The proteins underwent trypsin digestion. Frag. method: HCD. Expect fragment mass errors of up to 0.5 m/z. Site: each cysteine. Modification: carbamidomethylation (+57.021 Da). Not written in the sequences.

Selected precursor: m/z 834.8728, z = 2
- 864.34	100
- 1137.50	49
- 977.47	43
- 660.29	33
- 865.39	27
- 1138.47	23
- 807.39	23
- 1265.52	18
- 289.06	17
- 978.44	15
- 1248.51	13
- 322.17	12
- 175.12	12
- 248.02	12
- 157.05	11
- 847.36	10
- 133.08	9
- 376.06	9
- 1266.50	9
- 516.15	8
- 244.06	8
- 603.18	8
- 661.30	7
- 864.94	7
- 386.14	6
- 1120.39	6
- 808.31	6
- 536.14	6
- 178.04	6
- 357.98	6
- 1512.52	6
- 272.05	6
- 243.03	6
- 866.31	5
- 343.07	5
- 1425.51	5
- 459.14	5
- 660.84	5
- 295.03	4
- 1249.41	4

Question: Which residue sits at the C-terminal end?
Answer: Arginine [R].

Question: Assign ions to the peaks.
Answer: 175.12 y1 +R; 322.17 y2 +F; 459.14 y3 +H; 516.15 y4 +G; 603.18 y5 +S; 660.29 y6 +G; 807.39 y7 +F; 864.34 y8 +G; 977.47 y9 +L; 1137.50 y10 +C; 1265.52 y11 +Q; 1425.51 y12 +C; 1512.52 y13 +S; 157.05 b1 +(carb)-L; 244.06 b2 +S; 847.36 y8-NH3; 1120.39 y10-NH3; 1248.51 y11-NH3; 386.14 b3-H2O; 376.06 a3; 808.31 y7 isotope; 978.44 y9 isotope; 1138.47 y10 isotope; 1249.41 y11-NH3 isotope; 1266.50 y11 isotope

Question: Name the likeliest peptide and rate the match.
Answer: (carb)-LSCQCLGFGSGHFR
How sure: high
Other candidates: nothing close

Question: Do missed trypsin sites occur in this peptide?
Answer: Missed sites: 0.